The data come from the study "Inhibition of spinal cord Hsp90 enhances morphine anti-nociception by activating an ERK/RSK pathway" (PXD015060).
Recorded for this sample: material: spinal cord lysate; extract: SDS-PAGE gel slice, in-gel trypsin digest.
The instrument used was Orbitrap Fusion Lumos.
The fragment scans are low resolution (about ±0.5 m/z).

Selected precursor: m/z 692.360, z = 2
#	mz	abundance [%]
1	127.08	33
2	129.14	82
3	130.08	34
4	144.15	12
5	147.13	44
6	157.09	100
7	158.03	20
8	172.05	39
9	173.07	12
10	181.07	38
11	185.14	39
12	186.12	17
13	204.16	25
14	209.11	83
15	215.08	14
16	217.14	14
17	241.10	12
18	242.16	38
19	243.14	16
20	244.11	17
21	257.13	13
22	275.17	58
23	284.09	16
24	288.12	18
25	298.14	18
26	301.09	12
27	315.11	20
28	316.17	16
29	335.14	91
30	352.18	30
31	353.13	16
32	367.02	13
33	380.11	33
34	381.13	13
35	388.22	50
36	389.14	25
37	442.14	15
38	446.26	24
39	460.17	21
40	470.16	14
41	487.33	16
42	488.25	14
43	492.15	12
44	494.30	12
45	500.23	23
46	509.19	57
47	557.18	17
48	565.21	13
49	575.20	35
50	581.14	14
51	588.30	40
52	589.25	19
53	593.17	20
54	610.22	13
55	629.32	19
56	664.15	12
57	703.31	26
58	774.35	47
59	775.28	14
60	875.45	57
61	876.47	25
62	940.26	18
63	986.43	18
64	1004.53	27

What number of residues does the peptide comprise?
Peptide length = 13 residues.

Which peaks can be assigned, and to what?
- y1 +K, 147.13
- y2 +K, 275.17
- y3 +L, 388.22
- y4 +V, 487.33
- y6 +DT, 703.31
- y6++, 352.18
- y7 +A, 774.35
- y8 +T, 875.45
- y9 +E, 1004.53
- b2 +(-nh3)-QP, 209.11
- b4 +GN, 380.11
- b5 +E, 509.19
- b6 +T, 610.22
- y1-H2O, 129.14
- y2-H2O, 257.13
- b5-NH3, 492.15
- b6-NH3, 593.17
- b7-NH3, 664.15
- a2, 181.07
- y5 or y11++, 588.30
- y7 isotope, 775.28
- y8 isotope, 876.47

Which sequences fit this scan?
(-nh3)-QPGNETADTVLKK [almost certain, 99%]